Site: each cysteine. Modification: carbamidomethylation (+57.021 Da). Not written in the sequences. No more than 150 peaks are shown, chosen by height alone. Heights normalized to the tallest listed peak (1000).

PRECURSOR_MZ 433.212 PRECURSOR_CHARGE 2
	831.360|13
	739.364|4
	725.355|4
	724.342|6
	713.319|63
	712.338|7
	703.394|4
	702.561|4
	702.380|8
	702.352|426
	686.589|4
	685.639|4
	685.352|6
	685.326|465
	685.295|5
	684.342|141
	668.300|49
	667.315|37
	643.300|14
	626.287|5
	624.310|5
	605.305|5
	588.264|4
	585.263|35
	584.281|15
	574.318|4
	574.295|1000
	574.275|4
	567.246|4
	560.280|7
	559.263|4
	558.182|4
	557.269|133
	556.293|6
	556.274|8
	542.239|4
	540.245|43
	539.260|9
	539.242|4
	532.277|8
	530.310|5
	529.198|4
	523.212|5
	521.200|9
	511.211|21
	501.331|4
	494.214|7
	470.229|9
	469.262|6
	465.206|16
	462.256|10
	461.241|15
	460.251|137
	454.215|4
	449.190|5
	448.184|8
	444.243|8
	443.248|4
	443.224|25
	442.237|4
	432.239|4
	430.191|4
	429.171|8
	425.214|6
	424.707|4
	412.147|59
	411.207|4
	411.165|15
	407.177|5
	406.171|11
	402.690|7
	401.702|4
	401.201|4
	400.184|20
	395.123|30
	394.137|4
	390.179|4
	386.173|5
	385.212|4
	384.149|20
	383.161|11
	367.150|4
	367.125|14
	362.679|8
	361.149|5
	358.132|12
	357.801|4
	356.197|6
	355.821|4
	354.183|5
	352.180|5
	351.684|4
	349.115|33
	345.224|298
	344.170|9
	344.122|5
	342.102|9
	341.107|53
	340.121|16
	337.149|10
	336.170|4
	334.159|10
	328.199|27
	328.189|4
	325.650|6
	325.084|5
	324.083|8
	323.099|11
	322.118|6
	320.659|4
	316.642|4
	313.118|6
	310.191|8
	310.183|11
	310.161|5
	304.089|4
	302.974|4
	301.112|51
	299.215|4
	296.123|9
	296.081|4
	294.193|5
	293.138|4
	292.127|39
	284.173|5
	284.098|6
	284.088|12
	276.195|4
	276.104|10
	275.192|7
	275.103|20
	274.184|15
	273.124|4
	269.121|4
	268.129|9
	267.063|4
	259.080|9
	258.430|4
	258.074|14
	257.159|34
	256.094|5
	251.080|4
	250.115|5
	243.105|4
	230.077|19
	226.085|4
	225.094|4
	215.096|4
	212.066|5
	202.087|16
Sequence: YQNDAVR
Confidence: high
Theoretical neutral mass: 864.4090 Da; Share of listed intensity explained: 71%; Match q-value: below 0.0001; Protein: DEAD-box RNA helicase-like protein (CCNA_01546, A0A0H3C896); Location: 199-205; Species: Caulobacter vibrioides; Observed mass: 864.409 Da; Order not shown by the fragments: V6-R7
Assigned peaks: y2 at 274.184, y3 at 345.224, y4 at 460.251, y5 at 574.295, y6 at 702.352, y6++ at 351.684, b2 at 292.127, b3 at 406.171, b4 at 521.200, y2-NH3 at 257.159, y3-NH3 at 328.199, y4-H2O at 442.237, y4-NH3 at 443.224, y5-NH3 at 557.269, y6-H2O at 684.342, y6-NH3 at 685.326, b2-NH3 at 275.103, int(ND) at 230.077, int(NDA) at 301.112, int(QND) at 358.132, int(NDAV) at 400.184, int(QNDA) at 429.171, b3 13C at 407.177

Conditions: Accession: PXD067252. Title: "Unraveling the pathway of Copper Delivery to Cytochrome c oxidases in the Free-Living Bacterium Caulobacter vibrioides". Organism(s): Caulobacter vibrioides NA1000. Sample details: strain: NA1000; material: whole cells. Protease for the digest: trypsin. Instrument for these spectra: timsTOF Pro.